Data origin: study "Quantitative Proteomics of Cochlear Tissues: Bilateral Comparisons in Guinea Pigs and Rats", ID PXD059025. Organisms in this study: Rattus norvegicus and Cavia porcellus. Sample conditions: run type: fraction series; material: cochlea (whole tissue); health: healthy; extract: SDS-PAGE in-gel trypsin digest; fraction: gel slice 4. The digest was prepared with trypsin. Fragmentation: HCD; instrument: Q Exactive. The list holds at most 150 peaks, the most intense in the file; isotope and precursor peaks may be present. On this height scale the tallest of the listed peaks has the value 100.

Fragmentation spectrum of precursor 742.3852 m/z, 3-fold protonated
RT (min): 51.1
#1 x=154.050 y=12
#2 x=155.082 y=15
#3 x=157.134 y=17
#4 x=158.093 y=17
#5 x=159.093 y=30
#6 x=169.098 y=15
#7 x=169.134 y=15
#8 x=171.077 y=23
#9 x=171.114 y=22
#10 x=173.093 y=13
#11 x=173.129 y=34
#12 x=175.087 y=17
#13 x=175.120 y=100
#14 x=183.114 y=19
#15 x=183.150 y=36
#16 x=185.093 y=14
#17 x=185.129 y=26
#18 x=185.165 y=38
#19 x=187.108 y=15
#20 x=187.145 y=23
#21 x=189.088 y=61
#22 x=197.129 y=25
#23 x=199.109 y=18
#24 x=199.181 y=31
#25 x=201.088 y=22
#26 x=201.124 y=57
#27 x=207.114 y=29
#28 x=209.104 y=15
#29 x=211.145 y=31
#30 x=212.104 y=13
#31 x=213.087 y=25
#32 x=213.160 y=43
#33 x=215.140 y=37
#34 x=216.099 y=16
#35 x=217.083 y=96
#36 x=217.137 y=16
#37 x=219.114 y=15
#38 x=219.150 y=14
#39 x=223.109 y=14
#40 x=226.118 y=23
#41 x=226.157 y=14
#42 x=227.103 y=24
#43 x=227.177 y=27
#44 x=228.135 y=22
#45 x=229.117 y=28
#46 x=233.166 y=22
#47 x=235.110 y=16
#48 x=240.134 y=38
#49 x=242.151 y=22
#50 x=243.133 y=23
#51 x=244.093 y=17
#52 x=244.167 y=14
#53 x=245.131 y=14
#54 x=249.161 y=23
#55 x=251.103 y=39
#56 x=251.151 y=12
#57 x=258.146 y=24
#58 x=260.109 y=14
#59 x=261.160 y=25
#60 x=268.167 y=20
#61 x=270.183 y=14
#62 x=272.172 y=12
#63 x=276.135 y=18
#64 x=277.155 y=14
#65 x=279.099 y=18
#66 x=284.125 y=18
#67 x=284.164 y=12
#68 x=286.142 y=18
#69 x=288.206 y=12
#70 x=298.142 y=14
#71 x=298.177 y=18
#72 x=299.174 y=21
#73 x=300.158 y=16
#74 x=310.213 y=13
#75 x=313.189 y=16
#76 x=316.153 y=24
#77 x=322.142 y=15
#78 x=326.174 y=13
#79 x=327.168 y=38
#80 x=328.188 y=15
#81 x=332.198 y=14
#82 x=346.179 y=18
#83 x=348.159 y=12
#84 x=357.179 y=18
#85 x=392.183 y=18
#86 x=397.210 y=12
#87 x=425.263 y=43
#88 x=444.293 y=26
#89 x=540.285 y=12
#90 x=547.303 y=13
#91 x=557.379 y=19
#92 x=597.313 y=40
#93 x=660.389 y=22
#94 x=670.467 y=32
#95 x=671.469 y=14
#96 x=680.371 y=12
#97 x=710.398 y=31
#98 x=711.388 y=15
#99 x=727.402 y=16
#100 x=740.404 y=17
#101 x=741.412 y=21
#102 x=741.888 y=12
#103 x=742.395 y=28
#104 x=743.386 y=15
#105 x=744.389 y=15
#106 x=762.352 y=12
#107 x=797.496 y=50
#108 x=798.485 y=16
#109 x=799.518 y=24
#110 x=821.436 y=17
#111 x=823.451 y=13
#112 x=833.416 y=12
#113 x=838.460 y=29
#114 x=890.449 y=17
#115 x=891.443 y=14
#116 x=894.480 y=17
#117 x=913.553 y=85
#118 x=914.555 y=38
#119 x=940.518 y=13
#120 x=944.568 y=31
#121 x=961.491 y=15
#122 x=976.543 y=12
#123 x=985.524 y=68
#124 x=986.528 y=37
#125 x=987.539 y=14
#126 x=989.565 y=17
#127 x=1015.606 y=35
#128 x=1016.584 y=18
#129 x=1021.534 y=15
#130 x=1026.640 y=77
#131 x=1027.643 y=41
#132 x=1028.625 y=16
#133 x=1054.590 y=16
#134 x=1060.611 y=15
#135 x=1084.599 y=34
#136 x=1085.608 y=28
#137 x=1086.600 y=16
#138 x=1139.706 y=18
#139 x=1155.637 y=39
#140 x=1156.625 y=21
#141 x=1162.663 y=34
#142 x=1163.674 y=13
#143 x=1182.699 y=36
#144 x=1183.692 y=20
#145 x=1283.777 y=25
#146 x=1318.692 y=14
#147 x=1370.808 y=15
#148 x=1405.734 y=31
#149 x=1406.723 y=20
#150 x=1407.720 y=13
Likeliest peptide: SEVLDYLSYAVFQLGDLHR (very strong)
PTMs: none | Molecular formula: C102H153N25O31 | From protein: procollagen-proline 4-dioxygenase (P4HA2, A0A286XCV7) | Residues: 225-243 | Observed mass: 2224.134 Da | Residues whose order the peaks leave open: S1-E2, L4-L7, L17-H18
Explained peaks: 158.093 is y1-NH3 | 175.120 is y1 | 189.088 is a2 | 217.083 is b2 | 286.142 is internal-LGD | 298.142 is b3-H2O | 299.174 is internal-QLG | 316.153 is b3 | 322.142 is internal-SYA | 328.188 is internal-VLD | 392.183 is internal-LDY | 425.263 is y3 | 540.285 is y4 | 597.313 is y5 | 710.398 is y6 | 821.436 is y7-NH3 | 838.460 is y7 | 890.449 is y15-NH3²⁺ | 985.524 is y8 | 986.528 is y8 iso1 | 987.539 is y8 iso2 | 1084.599 is y9 | 1085.608 is y9 iso1 | 1155.637 is y10 | 1318.692 is y11 | 1405.734 is y12
Probably mixed in: ISGSILNELIGLVR (2+, m/z 742.45): 201.124 is b2 | 258.146 is b3 | 444.293 is y4 | 557.379 is y5 | 670.467 is y6 | 913.553 is y8 | 1026.640 is y9 | 1283.777 is y12 | 1370.808 is y13